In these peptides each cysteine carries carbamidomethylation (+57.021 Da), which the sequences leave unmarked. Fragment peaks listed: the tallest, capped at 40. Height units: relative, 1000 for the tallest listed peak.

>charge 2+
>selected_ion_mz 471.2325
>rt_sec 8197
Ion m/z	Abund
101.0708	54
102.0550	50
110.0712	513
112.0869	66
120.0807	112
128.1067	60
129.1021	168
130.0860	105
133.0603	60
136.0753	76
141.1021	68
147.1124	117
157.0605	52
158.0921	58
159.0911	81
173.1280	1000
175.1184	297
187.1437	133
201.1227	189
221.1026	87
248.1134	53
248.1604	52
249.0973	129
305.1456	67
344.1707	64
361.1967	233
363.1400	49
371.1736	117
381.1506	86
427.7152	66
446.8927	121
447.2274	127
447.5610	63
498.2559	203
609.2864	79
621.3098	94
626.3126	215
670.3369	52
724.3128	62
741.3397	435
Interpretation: SLDQHWR (firm, 99%)
Modifications: none
Chemical formula: C41H60N14O12
Theoretical neutral mass: 940.4515 Da
Share of listed intensity explained: 68%
Bonds covered: 6 of 6
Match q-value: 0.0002
Measured neutral mass: 940.450 Da
Residues the ladder does not order: none
Ion assignments:
m/z 175.12: y1
m/z 361.20: y2
m/z 498.26: y3
m/z 626.31: y4
m/z 741.34: y5
m/z 371.17: y5++
m/z 427.72: y6++
m/z 201.12: b2
m/z 158.09: y1-NH3
m/z 344.17: y2-NH3
m/z 609.29: y4-NH3
m/z 305.15: y4-NH3++
m/z 724.31: y5-NH3
m/z 173.13: a2
m/z 381.15: internal DQH
m/z 101.07: Q immonium
m/z 110.07: H immonium
m/z 112.09: R-NH3 immonium
m/z 159.09: W immonium

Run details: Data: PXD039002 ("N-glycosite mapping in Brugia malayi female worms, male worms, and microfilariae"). The origin of the sample is Brugia malayi. Recorded for this sample: material: whole worms; time: adult male; treatment: PNGase F deglycosylation in 18O water; extract: total tryptic peptides (no enrichment). Peptides were generated by digestion with trypsin. Note that the instrument was Q Exactive.